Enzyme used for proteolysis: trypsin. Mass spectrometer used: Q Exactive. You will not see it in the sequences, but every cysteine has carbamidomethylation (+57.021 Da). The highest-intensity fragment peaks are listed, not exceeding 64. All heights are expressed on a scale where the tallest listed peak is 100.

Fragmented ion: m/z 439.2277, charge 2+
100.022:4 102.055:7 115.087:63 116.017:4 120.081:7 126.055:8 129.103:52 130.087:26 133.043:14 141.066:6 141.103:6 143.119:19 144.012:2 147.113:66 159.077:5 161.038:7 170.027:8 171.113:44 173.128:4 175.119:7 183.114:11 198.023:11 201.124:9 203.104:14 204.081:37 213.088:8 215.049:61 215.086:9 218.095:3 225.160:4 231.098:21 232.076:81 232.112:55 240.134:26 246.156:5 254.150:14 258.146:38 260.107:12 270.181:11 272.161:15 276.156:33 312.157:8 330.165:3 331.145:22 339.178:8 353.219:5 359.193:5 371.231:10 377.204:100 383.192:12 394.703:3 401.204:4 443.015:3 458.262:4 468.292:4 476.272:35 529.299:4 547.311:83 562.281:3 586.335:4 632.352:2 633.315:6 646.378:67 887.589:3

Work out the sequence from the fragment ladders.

The precursor ion (m/z 439.2277, charge 2+) has a neutral mass of 876.441 Da.

y-ion ladder, read starting at the C-terminus, from H2O plus a proton (19.018):
y1 147.113: +128.095 = K
y2 276.156: +129.043 = E
y3 377.204: +101.048 = T
y4 476.272: +99.068 = V
y5 547.311: +71.039 = A
y6 646.378: +99.067 = V
Mass difference, last y ion to MH+: 231.07 = a gap (could be A + C(+57.02), in either order)

b series (read from the N-terminus; start 1.007, a proton):
b2 232.076: +231.069 = a gap (could be A + C(+57.02), in either order)
b3 331.145: +99.069 = V

That gives [231.069]VAVTEK; these steps do not settle the rest.

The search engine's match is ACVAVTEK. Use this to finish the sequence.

AC[Carbamidomethyl] accounts for the 231.069 gap (calc. 231.068).
The whole peptide comes to 876.438 Da, against 876.441 measured.

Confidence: 0.99
Fragment ions: 147.113 [y1], 276.156 [y2], 377.204 [y3], 476.272 [y4], 547.311 [y5], 646.378 [y6], 232.076 [b2], 331.145 [b3], 129.103 [y1-H2O], 130.087 [y1-NH3], 258.146 [y2-H2O], 359.193 [y3-H2O], 458.262 [y4-H2O], 529.299 [y5-H2O], 394.703 [y7-H2O++], 204.081 [a2], 143.119 [int. VA-CO], 171.113 [int. VA], 173.128 [int. VT-CO], 183.114 [int. VT-H2O], 201.124 [int. VT], 203.104 [int. TE-CO], 213.088 [int. TE-H2O], 231.098 [int. TE], 232.112 [int. CV-CO], 254.150 [int. AVT-H2O], 260.107 [int. CV], 270.181 [int. VAV], 272.161 [int. AVT], 312.157 [int. VTE-H2O], 330.165 [int. VTE], 371.231 [int. VAVT], 401.204 [int. AVTE], 102.055 [imm. E], 133.043 [imm. C(cam)]